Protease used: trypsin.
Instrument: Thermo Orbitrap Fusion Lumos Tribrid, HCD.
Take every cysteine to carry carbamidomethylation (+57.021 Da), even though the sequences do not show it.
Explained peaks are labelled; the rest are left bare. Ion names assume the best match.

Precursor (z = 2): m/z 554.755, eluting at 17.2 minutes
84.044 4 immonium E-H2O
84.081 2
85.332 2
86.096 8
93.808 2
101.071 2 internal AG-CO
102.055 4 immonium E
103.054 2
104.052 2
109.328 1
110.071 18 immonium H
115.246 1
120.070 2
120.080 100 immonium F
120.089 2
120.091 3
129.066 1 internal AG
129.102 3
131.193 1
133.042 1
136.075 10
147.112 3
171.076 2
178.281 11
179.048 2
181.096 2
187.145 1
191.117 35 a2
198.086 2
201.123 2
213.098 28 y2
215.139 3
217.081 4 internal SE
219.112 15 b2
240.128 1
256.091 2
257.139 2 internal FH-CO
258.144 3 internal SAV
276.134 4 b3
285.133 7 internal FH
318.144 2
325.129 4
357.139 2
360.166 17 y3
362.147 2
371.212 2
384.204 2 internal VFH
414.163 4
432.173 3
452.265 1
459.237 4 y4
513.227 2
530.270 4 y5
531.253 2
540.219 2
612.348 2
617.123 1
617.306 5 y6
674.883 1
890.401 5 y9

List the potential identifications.
* FAGSESAVFHG | secure, 99%